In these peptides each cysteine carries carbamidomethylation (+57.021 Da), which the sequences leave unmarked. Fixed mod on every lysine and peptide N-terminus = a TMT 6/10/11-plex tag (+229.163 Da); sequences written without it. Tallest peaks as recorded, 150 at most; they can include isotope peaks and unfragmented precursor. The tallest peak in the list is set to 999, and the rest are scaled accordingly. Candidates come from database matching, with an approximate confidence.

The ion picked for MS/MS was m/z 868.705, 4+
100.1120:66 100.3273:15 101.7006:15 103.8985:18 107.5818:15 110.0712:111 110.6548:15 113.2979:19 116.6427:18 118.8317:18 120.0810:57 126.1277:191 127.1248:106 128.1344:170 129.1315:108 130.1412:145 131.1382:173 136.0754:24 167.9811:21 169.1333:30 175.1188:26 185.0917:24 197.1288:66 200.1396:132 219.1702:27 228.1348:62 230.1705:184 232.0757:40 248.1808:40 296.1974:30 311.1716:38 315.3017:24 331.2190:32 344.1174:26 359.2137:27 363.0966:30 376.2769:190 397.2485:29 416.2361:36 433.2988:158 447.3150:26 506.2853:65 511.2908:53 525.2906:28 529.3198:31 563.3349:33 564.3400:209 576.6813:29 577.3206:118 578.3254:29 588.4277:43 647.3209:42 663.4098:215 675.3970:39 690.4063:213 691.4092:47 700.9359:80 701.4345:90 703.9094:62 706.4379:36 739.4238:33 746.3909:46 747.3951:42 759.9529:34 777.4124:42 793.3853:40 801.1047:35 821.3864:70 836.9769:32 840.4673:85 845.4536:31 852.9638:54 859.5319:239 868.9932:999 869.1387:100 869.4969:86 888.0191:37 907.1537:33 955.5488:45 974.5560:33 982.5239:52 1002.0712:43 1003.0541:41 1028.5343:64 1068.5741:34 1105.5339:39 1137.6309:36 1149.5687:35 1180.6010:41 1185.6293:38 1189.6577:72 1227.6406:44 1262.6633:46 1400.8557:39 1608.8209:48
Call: EFALPPAPGKEFNFM[+15.9949]HGVGMTYEAK [highly likely, 85%]
Explained intensity: 33%
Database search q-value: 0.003
Protein's organism: Felis catus
Residues whose order the peaks leave open: P5-A7, P8-V18, G19-M20, Y22-E23
Marked peaks: 690.4063 (b4), 126.1277 (reporter ion), 376.2769 (y1), 230.1705 (intact tag), 131.1382 (reporter ion), 128.1344 (reporter ion), 130.1412 (reporter ion), 577.3206 (b3), 110.0712 (H immonium), 129.1315 (reporter ion), 127.1248 (reporter ion), 840.4673 (y5), 506.2853 (b2), 1028.5343 (y7), 120.0810 (F immonium), 691.4092 (b4 isotope), 955.5488 (b7), 739.4238 (y4), 331.2190 (a1), 578.3254 (b3 isotope), 359.2137 (b1), 447.3150 (y2), 136.0754 (Y immonium)

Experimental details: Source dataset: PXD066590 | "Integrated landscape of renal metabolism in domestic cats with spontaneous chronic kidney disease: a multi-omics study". The sample is from Felis catus. The sample: material: kidney medulla. Enzymatic digestion was performed using trypsin. Instrument used: Orbitrap Fusion Lumos.